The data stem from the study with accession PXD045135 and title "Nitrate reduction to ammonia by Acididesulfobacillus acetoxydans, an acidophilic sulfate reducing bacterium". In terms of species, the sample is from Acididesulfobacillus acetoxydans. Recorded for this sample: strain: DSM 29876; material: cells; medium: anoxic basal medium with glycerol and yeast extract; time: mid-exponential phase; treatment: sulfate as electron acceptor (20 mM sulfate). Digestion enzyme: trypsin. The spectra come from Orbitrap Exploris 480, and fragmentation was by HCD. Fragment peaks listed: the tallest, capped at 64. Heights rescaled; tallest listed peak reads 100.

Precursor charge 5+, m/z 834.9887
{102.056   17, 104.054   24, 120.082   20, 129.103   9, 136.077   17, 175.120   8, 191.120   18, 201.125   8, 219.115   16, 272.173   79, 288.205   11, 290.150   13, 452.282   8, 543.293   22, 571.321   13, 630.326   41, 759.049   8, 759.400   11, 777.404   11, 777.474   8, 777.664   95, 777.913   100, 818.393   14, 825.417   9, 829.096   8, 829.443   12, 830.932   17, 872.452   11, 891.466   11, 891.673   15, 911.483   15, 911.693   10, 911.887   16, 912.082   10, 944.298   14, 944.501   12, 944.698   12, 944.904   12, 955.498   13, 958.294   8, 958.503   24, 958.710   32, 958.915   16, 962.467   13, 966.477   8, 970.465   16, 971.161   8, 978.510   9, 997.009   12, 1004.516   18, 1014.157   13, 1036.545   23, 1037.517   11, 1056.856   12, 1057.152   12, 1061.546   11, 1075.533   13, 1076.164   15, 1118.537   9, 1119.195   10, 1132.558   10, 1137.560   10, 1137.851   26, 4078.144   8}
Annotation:
mz,ion
175.120,y1 +R
272.173,y2 +P
543.293,y5 +GVD
630.326,y6 +S
818.393,y8 +GM
962.467,b8
1061.546,b9 +V
970.465,b25(3+)
102.056,Imm-E
104.054,Imm-M
120.082,Imm-F
136.077,Imm-Y
Top hit: LRLYDGEDVEGFNQKDLKDLMQEGDEEGEGMSGVDPR (confidence 0.90)
Modified residues: none; Elemental formula: C174H272N48O67S2; Theoretical neutral mass: 4169.8794 Da; Error: +6.6 ppm; Share of listed intensity explained: 25%; Bond coverage: 8 of 36; From protein: PrkA serine protein kinase C-terminal domain (DEACI_1900, A0A8S0XBH5); Organism: Acididesulfobacillus acetoxydans; Observed mass: 4169.907 Da